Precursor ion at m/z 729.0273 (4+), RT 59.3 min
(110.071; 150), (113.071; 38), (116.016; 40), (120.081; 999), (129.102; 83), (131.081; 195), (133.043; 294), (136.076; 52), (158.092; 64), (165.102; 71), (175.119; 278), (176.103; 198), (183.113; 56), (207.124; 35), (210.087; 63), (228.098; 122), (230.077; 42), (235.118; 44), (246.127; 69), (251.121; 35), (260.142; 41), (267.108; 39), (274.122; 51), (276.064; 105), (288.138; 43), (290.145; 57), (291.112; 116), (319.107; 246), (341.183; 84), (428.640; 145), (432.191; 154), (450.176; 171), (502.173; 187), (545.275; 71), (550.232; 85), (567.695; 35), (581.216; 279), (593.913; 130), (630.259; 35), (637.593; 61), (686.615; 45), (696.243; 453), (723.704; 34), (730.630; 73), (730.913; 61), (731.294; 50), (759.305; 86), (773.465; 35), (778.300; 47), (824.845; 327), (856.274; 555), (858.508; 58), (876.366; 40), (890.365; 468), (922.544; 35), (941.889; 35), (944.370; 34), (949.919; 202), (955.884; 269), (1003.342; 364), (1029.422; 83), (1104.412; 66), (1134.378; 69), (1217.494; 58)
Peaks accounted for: 175.119 is y(1) | 290.145 is y(2) | 450.176 is y(3) | 581.216 is y(4) | 291.112 is y(4)++ | 696.243 is y(5) | 856.274 is y(6) | 428.640 is y(6)++ | 1003.342 is y(7) | 502.173 is y(7)++ | 1134.378 is y(8) | 567.695 is y(8)++ | 319.107 is b(2) | 432.191 is b(3) | 545.275 is b(4) | 824.845 is b(13)++ | 550.232 is b(13)+++ | 890.365 is b(14)++ | 593.913 is b(14)+++ | 955.884 is b(15)++ | 637.593 is b(15)+++ | 1029.422 is b(16)++ | 686.615 is b(16)+++ | 778.300 is b(18)+++ | 158.092 is y(1)-NH3 | 131.081 is a(1) | 207.124 is internal PH-CO | 235.118 is internal PH | 246.127 is internal C[+57.0215]I-CO | 267.108 is internal HE | 274.122 is internal C[+57.0215]I | 276.064 is internal C[+57.0215]D | 630.259 is internal PHHEE | 759.305 is internal PHHEEE | 110.071 is H immonium | 120.081 is F immonium | 133.043 is C(cam) immonium
Leading candidate: [+57.0215]-TC[+57.0215]IIC[+57.0215]GQPHHEEEMMFC[+57.0215]DMC[+57.0215]DR - 0.85
Precursor mass error: -4.7 ppm; From protein: PHD finger protein 10 (PHF10, Q8WUB8); Observed mass: 2912.080 Da; Order taken from the database: T1-C2, C5-E13

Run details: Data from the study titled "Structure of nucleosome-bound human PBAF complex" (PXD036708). Source species: Homo sapiens. Recorded for this sample: strain: Expi293F; material: purified recombinant PBAF complex bound to acetylated nucleosome; treatment: DSS cross-linking with ADP-BeF3. The peptides result from digestion with trypsin. MS instrument: Q Exactive | fragmentation: HCD.